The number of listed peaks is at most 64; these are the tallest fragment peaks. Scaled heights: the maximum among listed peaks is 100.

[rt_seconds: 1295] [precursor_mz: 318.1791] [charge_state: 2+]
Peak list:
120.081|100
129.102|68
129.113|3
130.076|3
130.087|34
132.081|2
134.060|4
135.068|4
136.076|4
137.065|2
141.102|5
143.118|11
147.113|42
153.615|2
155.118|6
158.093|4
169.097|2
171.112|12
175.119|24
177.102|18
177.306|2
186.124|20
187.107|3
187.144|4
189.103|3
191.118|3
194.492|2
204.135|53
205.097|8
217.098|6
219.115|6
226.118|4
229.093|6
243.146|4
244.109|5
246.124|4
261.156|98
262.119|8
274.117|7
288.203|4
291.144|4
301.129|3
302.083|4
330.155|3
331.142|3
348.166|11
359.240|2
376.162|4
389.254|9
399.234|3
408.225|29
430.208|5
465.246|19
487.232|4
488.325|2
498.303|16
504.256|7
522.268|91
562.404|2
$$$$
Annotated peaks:
immonium F 120.081
y3 261.156
y6 522.268
y1-H2O 129.102
y2 204.135
y1 147.113
y1-NH3 130.087
y4 408.225
y2-H2O 186.124
y5 465.246
int(GF-CO) 177.102
b2 171.112
a2 143.118
int(GGF) 262.119
int(GF) 205.097
y3-H2O 243.146
y2-NH3 187.107
Leading candidate: LGGFGGK
P(correct): 99%
Modified residues: none; Precursor mass error: -0.3 ppm; Matched intensity: 75%; Bonds covered: 6 of 6; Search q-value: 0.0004; From protein: Protein HflK (hflK, B4F268); Residues: 55-61; Species: Proteus mirabilis; Order not shown by the fragments: none

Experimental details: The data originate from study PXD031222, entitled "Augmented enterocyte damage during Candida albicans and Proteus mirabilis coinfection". The study covers Candida albicans and Proteus mirabilis HI4320. Sample conditions: strain: HI4320; medium: KBM cell culture medium; treatment: none (unconditioned medium); time: 5 h. Protein digestion was performed with trypsin. Acquisition was done on Q Exactive HF.